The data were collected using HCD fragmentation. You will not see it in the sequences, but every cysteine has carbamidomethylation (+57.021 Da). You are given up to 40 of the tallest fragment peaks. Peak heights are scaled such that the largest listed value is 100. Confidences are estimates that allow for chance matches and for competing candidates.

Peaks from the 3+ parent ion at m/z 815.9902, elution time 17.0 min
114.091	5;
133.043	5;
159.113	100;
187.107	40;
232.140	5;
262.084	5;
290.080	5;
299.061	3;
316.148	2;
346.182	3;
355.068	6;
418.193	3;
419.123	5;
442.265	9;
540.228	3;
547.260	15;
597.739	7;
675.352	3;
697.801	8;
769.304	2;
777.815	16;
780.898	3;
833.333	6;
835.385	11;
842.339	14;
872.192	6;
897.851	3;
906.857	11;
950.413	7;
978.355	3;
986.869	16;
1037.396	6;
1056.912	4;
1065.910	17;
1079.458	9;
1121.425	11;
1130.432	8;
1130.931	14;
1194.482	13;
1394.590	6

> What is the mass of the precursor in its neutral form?
That works out to 2444.949 Da: (m/z − 1.00728) × 3.

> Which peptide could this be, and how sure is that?
SVEGTCEECSIDEDCKSNNGR
Estimated confidence: near certain, 99%

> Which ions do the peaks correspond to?
159.113 -> a2; 187.107 -> b2; 1065.910 -> y18 2+; 986.869 -> y16 2+; 777.815 -> y13 2+; 547.260 -> y5; 1130.931 -> y19 2+ iso1; 842.339 -> y14 2+; 1194.482 -> y10; 835.385 -> y7; 1121.425 -> y19-H2O 2+; 906.857 -> y15 2+; 1079.458 -> y9; 1130.432 -> y19 2+; 697.801 -> y12 2+; 950.413 -> y8; 597.739 -> y10 2+; 1037.396 -> y17 2+; 833.333 -> y14-H2O 2+; 1394.590 -> y12; 290.080 -> internal CE; 133.043 -> imm C(cam); 419.123 -> internal CEE; 232.140 -> y2; 262.084 -> internal TC; 1056.912 -> y18-H2O 2+; 418.193 -> y7 2+; 675.352 -> y6; 897.851 -> y15-H2O 2+; 540.228 -> y9 2+; 346.182 -> y3; 978.355 -> y16-NH3 2+; 316.148 -> b3; 769.304 -> y13-NH3 2+